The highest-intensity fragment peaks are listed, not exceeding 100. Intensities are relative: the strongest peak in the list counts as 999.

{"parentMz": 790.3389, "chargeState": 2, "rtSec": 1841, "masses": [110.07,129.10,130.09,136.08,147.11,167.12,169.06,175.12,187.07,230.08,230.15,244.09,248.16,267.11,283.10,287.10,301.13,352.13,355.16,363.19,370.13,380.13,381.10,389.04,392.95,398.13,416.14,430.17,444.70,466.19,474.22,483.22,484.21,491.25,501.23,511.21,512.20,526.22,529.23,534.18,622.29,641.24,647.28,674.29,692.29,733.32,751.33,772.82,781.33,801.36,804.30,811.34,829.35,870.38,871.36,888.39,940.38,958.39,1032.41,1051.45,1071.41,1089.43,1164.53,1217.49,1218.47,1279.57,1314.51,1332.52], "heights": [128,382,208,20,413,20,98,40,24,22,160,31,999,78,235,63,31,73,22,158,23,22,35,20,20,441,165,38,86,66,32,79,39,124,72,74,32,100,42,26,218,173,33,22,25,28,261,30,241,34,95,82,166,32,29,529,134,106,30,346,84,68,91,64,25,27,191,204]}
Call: EGNDLYHEMQDTK (very high)
Modified residues: none
Formula: C65H98N18O26S
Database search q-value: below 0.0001
Source protein: ATP synthase subunit beta (atpD, Q1CX36)
Protein positions: 196-208
Identified fragments: y1 = 147.11, y2 = 248.16, y3 = 363.19, y4 = 491.25, y5 = 622.29, y6 = 751.33, y7 = 888.39, y7^2 = 444.70, y8 = 1051.45, y9 = 1164.53, y10 = 1279.57, b2 = 187.07, b4 = 416.14, b5 = 529.23, b6 = 692.29, b7 = 829.35, b8 = 958.39, b9 = 1089.43, b10 = 1217.49, b11 = 1332.52, y1-H2O = 129.10, y1-NH3 = 130.09, y2-H2O = 230.15, y4-NH3 = 474.22, y6-H2O = 733.32, y7-H2O = 870.38, y7-NH3 = 871.36, b2-H2O = 169.06, b3-H2O = 283.10, b4-H2O = 398.13, b5-H2O = 511.21, b5-NH3 = 512.20, b7-H2O = 811.34, b8-H2O = 940.38, b9-H2O = 1071.41, b11-H2O = 1314.51, a5 = 501.23, a7 = 801.36, prec-H2O^2 = 781.33, int ND = 230.08, int QD = 244.09, int HE = 267.11, int GND = 287.10, int YH = 301.13, int YHE = 430.17, Imm-H = 110.07, Imm-Y = 136.08

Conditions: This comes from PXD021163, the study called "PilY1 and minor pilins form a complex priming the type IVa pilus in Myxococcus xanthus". The biological source of the sample is Myxococcus xanthus DK 1622. Sample conditions: strain: DK1622 derivative. Digest: trypsin. The experiment used Q Exactive as its mass spectrometer.